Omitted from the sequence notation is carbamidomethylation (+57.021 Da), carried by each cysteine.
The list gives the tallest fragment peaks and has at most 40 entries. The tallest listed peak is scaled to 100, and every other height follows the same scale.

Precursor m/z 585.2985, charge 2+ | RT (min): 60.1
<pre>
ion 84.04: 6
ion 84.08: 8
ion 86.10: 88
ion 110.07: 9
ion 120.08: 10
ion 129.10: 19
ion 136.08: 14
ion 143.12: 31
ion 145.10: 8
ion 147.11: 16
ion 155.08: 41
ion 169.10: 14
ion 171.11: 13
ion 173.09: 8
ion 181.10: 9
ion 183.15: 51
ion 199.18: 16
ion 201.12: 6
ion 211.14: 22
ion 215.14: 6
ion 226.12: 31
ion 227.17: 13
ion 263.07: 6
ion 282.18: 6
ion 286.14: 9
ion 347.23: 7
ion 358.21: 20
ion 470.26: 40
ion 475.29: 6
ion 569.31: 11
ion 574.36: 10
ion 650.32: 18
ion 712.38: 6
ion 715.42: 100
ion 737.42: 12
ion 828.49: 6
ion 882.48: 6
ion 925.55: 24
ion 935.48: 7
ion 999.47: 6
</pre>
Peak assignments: 147.11 is y1 +K; 347.23 is y3 +SL; 475.29 is y4 +Q; 574.36 is y5 +V; 737.42 is y6 +Y; 999.47 is y8 +DM[Oxidation]; 171.11 is b2 +GL; 286.14 is b3 +D; 129.10 is y1-H2O; 935.48 is y8-CH4SO; 143.12 is a2; 84.04 is imm(Q-NH3); 84.08 is imm(K-NH3); 86.10 is imm(L/I); 136.08 is imm(Y)
Candidate: GLDM[Oxidation]YVQSLK (prob. 99%)
Molecular formula: C51H84N12O17S | Precursor error: +2.3 ppm | Neutral mass: 1168.582 Da

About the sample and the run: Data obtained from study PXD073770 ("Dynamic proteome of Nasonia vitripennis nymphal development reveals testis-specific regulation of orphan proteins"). Sample: Nasonia vitripennis. Cleavage enzyme: trypsin. The experiment used Q Exactive HF as its mass spectrometer.